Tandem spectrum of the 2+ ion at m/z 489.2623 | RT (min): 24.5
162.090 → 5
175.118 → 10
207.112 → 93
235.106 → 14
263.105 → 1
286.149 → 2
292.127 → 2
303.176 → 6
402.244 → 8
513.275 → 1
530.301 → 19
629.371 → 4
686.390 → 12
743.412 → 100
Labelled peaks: 175.118 (y1 +R) | 303.176 (y2 +Q) | 402.244 (y3 +V) | 530.301 (y4 +Q) | 629.371 (y5 +V) | 686.390 (y6 +G) | 743.412 (y7 +G) | 235.106 (b2 +SF) | 292.127 (b3 +G) | 286.149 (y2-17) | 513.275 (y4-17) | 207.112 (a2)
Sequence: SFGGVQVQR
How sure: near certain
Other candidates: n/a
Chemical formula: C42H68N14O13 | Calculated monoisotopic mass: 976.5090 Da | Precursor error: +1.0 ppm | Neutral mass: 976.510 Da

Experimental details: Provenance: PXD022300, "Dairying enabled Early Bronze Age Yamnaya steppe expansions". Recorded for this sample: organism: Homo sapiens; material: dental calculus (ancient). Enzyme used for proteolysis: trypsin. Run on Q Exactive HF.